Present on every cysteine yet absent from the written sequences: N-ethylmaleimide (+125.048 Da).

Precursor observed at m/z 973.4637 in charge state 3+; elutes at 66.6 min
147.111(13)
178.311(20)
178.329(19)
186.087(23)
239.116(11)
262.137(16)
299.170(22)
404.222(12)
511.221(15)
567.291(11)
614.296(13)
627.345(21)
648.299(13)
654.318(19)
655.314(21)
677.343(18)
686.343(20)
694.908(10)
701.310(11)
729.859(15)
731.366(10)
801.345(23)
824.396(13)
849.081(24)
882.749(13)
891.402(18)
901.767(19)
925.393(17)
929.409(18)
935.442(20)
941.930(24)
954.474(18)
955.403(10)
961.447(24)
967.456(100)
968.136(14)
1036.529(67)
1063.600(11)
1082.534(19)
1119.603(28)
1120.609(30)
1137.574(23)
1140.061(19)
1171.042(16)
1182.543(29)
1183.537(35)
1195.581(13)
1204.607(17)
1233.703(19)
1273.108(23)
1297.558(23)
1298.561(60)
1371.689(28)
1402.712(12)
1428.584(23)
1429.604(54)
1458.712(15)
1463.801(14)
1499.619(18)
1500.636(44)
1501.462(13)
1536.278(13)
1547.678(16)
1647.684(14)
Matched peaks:
| m/z | ion |
|---|---|
| 147.111 | y1 +K |
| 262.137 | y2 +D |
| 239.116 | y5 2+ +GSA |
| 1036.529 | y10 |
| 1137.574 | y11 +T |
| 1371.689 | y13 +PH |
| 686.343 | y13 2+ |
| 1458.712 | y14 +S |
| 729.859 | y14 2+ |
| 1082.534 | y21 2+ |
| 1140.061 | y22 2+ +D |
| 1204.607 | y23 2+ +E |
| 1273.108 | y24 2+ +H |
| 882.749 | y25 3+ +T |
| 901.767 | y26 3+ +G |
| 935.442 | y27 3+ +T |
| 511.221 | b5 |
| 925.393 | b9 |
| 1547.678 | b15 |
| 891.402 | b17 2+ +PH |
| 941.930 | b18 2+ +T |
| 1171.042 | b22 2+ |
| 677.343 | y13-H2O 2+ |
| 1195.581 | y23-H2O 2+ |
| 648.299 | b13-H2O 2+ |
| 967.456 | prec-H2O 3+ |
Hits: {"NTGTHEDAVTSLSFSPHTPTFLTGSADK": "90%"}
Mods: none; Chemical formula: C126H192N34O46; Calculated mass: 2917.3730 Da; Error: -1.3 ppm; Intensity explained: 42%; Bond coverage: 16 of 27; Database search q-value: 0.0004

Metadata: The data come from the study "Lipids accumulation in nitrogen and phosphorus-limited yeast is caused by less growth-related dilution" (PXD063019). Organisms in this study: Yarrowia lipolytica and Rhodotorula toruloides. The sample: strain: IFO0880; material: cells; method: label-free data-dependent acquisition, Orbitrap Fusion Lumos. Proteins were proteolysed with trypsin. Fragmentation type: HCD.